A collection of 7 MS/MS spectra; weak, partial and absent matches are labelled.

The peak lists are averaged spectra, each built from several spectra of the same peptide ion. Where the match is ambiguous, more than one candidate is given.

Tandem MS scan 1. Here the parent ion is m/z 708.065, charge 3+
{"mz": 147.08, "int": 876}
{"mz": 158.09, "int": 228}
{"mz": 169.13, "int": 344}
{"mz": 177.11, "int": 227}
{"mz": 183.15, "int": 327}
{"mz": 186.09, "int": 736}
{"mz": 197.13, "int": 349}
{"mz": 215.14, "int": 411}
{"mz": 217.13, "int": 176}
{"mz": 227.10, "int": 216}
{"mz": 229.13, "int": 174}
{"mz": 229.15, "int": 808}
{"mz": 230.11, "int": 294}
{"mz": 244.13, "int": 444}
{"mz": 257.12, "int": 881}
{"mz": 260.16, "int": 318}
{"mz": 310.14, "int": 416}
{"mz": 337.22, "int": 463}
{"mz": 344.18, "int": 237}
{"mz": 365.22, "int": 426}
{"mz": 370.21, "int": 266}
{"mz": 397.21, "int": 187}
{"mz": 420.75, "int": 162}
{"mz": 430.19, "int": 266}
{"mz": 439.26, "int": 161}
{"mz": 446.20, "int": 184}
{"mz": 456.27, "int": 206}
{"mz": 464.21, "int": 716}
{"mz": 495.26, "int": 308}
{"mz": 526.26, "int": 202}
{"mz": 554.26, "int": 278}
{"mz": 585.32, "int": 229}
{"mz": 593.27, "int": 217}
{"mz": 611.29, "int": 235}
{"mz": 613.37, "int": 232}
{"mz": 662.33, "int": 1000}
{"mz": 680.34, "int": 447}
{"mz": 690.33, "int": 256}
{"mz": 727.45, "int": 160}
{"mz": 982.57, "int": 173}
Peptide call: NAALPILFAALLAEEPVEIQ
ID confidence: 0.90
Alternatives: nothing close
Molecular formula: C99H160N22O29
Bonds covered: 7 of 19
Peak assignments: [(147.08, "y1"), (158.09, "a2"), (186.09, "b2"), (229.13, "a3"), (257.12, "b3"), (260.16, "y2"), (370.21, "b4"), (439.26, "int(PVEI)"), (585.32, "y5"), (613.37, "int(PILFAA)"), (982.57, "b10")]

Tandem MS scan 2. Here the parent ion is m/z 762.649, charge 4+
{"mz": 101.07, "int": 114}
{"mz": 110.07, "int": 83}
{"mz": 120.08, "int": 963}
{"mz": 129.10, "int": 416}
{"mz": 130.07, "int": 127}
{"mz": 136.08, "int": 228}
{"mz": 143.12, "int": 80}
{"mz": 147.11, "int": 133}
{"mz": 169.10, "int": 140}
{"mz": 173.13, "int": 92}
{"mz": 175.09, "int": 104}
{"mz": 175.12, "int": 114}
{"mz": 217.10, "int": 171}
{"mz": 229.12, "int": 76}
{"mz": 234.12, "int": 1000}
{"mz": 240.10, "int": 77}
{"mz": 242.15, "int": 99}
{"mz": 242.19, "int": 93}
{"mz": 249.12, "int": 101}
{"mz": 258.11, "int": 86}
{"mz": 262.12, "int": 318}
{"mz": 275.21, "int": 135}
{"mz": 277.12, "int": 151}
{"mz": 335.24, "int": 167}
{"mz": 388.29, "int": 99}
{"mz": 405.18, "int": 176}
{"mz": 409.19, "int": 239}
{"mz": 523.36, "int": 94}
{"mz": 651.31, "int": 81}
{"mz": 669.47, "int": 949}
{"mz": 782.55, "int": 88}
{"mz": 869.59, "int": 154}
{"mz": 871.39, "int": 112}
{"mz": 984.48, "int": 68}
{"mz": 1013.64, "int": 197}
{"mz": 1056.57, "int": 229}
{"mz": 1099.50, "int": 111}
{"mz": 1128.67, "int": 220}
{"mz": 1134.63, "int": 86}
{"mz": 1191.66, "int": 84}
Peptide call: N(deam)FFEQLGVPTHLSDYGLDGSSIPALLKK
ID confidence: 0.65
Alternatives: NFFEQ(deam)LGVPTHLSDYGLDGSSIPALLKK (prob. 0.25)
Peak assignments under the best match: [(101.07, "imm. Q"), (110.07, "imm. H"), (120.08, "imm. F"), (129.10, "y1-18"), (136.08, "imm. Y"), (147.11, "y1"), (169.10, "int(PA)"), (229.12, "int(LD)"), (240.10, "int(EQ-18)"), (242.15, "int(QL)"), (242.19, "int(LK)"), (249.12, "int(FE-28)"), (258.11, "int(EQ)"), (275.21, "y2"), (277.12, "int(FE)"), (335.24, "y6^2"), (388.29, "y3"), (405.18, "int(FEQ)"), (523.36, "int(PALLK)"), (651.31, "int(PTHLSD)"), (669.47, "y6"), (782.55, "y7"), (869.59, "y8"), (1013.64, "y10"), (1056.57, "y20^2"), (1128.67, "y11"), (1134.63, "y22^2")]

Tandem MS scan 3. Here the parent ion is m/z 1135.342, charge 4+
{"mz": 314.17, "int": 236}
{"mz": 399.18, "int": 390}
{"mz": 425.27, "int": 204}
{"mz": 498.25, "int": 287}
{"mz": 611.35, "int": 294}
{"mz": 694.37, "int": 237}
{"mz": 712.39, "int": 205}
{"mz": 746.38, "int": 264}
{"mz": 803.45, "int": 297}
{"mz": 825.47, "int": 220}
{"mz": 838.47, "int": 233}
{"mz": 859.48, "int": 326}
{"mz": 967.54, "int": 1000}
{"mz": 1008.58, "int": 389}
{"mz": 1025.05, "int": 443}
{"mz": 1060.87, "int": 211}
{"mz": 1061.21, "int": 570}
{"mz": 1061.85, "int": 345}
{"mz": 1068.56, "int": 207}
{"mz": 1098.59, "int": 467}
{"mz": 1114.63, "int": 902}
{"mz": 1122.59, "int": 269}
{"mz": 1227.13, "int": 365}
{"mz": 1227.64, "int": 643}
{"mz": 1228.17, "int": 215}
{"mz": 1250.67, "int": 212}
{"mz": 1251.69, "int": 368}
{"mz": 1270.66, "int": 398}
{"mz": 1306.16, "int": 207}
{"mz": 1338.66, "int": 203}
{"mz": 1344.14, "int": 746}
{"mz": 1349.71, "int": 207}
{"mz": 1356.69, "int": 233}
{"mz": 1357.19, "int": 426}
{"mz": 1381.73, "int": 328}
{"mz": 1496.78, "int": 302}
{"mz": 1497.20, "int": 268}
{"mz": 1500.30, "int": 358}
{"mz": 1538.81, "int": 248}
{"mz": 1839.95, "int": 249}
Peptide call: NHFVTILGTIQGEQPGFIN(deam)KVPYNFLEVNMQGIQVWHLR
ID confidence: 0.85
Alternatives: nothing close
Molecular formula: C210H317N55O56S
Bonds covered: 13 of 38
Peak assignments: [(399.18, "b3"), (425.27, "y3"), (498.25, "b4"), (611.35, "y4"), (694.37, "b6-18"), (712.39, "b6"), (825.47, "b7"), (838.47, "y6"), (1008.58, "y8"), (1098.59, "b20^2"), (1122.59, "y18^2"), (1227.64, "y20-17^2"), (1381.73, "y11"), (1538.81, "b14"), (1839.95, "b17")]

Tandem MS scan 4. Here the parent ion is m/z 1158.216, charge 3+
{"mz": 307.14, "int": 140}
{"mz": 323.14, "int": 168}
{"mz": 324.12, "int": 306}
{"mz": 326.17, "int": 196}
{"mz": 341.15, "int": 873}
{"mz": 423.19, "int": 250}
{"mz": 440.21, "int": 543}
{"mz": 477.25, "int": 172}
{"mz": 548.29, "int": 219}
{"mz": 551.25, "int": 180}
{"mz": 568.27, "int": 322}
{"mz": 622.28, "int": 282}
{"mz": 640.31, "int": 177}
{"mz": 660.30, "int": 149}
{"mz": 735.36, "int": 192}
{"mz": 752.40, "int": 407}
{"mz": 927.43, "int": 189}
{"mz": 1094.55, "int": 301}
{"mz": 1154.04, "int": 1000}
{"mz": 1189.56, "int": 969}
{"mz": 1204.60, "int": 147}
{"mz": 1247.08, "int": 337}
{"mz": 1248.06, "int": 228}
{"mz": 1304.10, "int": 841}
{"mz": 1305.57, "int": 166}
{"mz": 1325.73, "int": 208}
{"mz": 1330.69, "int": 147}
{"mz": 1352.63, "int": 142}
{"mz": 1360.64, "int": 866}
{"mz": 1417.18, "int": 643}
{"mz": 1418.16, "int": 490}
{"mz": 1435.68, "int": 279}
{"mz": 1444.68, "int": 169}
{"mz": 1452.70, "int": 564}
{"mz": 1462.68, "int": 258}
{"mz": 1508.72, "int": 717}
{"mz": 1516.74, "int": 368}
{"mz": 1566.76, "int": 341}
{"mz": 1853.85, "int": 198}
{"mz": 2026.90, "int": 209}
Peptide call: NPEVQALLN(deam)DAPALGDYLDEESREHFAGLC(cam)K
ID confidence: 0.30
Alternatives: NPEVQ(deam)ALLNDAPALGDYLDEESREHFAGLC(cam)K (prob. 0.30); N(deam)PEVQALLNDAPALGDYLDEESREHFAGLC(cam)K (prob. 0.30)
Peak assignments under the best match: [(307.14, "y2"), (323.14, "b3-18"), (324.12, "b3-17"), (326.17, "int(PEV)"), (341.15, "b3"), (423.19, "b4-17"), (440.21, "b4"), (477.25, "y4"), (548.29, "y5"), (551.25, "b5-17"), (568.27, "b5"), (622.28, "b6-17"), (735.36, "b7-17"), (752.40, "b7"), (927.43, "y15^2"), (1154.04, "y20^2"), (1189.56, "y21^2"), (1204.60, "y10"), (1247.08, "y22^2"), (1248.06, "b23-17^2"), (1352.63, "y24-17^2"), (1444.68, "y12-18"), (1462.68, "y12"), (1508.72, "y27-17^2"), (1566.76, "y28^2"), (1853.85, "y15")]

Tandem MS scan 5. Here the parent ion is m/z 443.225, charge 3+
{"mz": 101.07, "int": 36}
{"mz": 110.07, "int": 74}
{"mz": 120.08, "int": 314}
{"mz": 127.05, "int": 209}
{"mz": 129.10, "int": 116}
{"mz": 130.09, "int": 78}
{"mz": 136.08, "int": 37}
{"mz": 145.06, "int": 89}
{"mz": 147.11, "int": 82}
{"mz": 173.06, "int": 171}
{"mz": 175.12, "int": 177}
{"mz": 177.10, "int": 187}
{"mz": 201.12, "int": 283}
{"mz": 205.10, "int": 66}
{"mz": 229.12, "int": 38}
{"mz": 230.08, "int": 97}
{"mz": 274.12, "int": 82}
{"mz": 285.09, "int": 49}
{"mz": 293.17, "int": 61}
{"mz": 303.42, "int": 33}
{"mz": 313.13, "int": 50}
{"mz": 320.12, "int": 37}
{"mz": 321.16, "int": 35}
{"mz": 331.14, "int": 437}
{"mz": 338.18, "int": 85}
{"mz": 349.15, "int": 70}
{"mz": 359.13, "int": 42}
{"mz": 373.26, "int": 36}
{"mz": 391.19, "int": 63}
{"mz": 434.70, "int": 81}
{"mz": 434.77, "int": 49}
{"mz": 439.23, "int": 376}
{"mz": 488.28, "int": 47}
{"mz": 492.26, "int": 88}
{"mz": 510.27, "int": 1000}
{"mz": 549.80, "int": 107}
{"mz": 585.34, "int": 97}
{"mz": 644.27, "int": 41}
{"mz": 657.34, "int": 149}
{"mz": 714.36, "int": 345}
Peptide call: NDEREVPDVVR
ID confidence: 0.90
Alternatives: nothing close
Molecular formula: C54H90N18O21
Bonds covered: 6 of 10
Peak assignments: [(175.12, "y1"), (230.08, "b2"), (293.17, "y5^2"), (373.26, "y3"), (488.28, "y4"), (549.80, "y9^2"), (585.34, "y5"), (644.27, "b5")]

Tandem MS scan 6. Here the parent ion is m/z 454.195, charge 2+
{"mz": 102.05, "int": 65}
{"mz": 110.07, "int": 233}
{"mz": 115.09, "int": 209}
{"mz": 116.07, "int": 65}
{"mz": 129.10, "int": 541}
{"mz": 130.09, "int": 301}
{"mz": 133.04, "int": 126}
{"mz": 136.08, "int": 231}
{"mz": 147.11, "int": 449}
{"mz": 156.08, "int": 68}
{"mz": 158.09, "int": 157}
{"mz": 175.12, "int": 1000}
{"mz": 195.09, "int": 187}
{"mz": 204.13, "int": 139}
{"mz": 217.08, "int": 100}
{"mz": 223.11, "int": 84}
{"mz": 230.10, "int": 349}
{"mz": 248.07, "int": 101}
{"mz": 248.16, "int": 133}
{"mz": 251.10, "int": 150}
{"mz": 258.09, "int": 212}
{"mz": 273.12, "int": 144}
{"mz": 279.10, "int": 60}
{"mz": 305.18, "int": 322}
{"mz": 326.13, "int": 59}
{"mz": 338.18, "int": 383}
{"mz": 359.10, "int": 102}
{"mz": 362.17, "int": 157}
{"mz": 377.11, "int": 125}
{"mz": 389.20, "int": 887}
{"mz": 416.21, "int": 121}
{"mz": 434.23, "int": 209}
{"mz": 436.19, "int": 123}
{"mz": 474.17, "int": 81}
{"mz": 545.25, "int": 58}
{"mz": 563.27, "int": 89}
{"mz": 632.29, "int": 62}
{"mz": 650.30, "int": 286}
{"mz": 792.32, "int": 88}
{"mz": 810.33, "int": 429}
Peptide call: PC(cam)SEEGTK
ID confidence: 0.99
Alternatives: nothing close
Molecular formula: C35H58N10O16S
Bonds covered: 7 of 7
Peak assignments: [(102.05, "imm. E"), (129.10, "y1-18"), (130.09, "y1-17"), (133.04, "imm. C(cam)"), (147.11, "y1"), (230.10, "a2"), (248.16, "y2"), (258.09, "b2"), (305.18, "y3"), (359.10, "int(C(cam)SE-18)"), (377.11, "int(C(cam)SE)"), (416.21, "y4-18"), (434.23, "y4"), (474.17, "b4"), (545.25, "y5-18"), (563.27, "y5"), (632.29, "y6-18"), (650.30, "y6"), (792.32, "y7-18"), (810.33, "y7")]

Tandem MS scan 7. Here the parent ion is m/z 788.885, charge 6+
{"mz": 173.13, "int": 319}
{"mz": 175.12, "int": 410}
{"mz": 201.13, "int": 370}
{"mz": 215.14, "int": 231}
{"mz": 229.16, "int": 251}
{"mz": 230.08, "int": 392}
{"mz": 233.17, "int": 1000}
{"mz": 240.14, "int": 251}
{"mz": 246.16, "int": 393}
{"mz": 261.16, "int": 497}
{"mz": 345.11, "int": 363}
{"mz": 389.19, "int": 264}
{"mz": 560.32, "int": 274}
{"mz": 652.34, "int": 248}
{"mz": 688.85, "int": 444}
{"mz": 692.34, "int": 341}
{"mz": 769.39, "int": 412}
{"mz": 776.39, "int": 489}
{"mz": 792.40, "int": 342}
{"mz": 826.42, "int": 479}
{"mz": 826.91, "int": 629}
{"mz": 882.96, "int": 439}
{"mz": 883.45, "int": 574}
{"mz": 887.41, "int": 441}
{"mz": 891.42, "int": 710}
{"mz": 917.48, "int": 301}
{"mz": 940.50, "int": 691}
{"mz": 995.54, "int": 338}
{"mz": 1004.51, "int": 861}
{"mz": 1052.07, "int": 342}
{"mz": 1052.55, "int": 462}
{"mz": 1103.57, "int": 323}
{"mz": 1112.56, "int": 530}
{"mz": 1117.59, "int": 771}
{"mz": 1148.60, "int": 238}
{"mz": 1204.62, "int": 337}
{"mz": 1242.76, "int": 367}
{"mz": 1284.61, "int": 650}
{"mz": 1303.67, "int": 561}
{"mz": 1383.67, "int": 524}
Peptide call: MQKEQLSALMDGETLDSELLNELAHNPEMQKTWESYHLIR
ID confidence: 0.60
Alternatives: nothing close
Peak assignments: [(175.12, "y1"), (261.16, "y4-17^2"), (887.41, "b16-17^2"), (917.48, "y7"), (1103.57, "y8"), (1204.62, "y9")]

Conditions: The specimen is from Escherichia coli. Ion dissociation was performed by HCD.